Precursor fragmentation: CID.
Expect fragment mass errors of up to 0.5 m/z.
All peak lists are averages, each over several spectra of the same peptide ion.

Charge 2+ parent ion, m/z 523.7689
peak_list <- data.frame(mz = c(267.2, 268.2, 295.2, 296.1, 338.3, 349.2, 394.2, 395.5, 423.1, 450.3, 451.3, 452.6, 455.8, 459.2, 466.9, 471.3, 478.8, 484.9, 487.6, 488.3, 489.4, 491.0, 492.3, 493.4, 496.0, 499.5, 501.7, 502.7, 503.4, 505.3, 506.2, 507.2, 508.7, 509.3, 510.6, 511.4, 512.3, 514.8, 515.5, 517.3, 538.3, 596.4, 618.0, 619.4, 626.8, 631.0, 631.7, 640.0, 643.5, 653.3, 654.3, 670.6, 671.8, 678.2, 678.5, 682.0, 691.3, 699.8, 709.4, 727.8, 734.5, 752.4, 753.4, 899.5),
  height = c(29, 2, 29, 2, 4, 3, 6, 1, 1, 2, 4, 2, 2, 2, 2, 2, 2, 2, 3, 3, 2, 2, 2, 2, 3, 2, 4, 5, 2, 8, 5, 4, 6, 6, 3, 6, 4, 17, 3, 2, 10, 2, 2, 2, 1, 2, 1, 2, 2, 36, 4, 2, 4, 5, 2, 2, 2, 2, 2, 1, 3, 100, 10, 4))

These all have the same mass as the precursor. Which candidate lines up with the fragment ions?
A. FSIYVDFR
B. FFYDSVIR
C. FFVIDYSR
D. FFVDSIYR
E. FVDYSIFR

Choose D, FFVDSIYR. Ion matches (b and y): 5 for A, 4 for B, 7 for C, 12 for D and 2 for E.

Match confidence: high
Peaks accounted for: 267.2 a2+, 295.2 b2+, 338.3 y2+, 394.2 b3+, 451.3 y3+, 509.3 b4+, 514.8 precursor-H2O++, 538.3 y4+, 596.4 b5+, 653.3 y5+, 654.3 y5+ M+1, 691.3 b6-H2O+, 734.5 y6-H2O+, 752.4 y6+, 753.4 y6+ M+1, 899.5 y7+